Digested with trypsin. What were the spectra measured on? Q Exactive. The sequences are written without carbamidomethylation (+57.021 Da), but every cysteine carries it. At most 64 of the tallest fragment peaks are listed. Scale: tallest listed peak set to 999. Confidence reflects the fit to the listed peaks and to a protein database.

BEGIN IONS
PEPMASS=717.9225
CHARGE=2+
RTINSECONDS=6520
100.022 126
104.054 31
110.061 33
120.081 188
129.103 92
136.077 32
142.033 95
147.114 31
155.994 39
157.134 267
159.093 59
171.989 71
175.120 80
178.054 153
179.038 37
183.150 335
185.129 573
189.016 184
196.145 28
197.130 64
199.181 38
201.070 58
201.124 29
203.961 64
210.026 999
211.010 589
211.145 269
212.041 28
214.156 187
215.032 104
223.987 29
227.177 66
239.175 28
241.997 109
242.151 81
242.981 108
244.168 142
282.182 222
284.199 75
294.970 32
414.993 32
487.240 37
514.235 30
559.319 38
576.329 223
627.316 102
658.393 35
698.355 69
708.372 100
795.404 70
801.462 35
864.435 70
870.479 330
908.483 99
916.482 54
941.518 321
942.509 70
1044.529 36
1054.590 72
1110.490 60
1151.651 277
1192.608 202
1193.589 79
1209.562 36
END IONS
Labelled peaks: 147.114 is y1 | 244.168 is y2 | 658.393 is y6 | 870.479 is y8 | 941.518 is y9 | 1054.590 is y10 | 1151.651 is y11 | 576.329 is y11^2 | 185.129 is b2 | 284.199 is b3 | 129.103 is y1-H2O | 157.134 is a2 | 282.182 is int(PIA) | 514.235 is int(PDGIM) | 627.316 is int(PDGIML) | 104.054 is imm(M)
Candidates, best first:
1. AIVPIAPDGIMLPK | 0.99
Modified residues: none
Calculated mass: 1433.8316 Da
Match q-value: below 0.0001
Observed mass: 1433.830 Da
Order taken from the database: A1-I2, P7-D8, G9-L12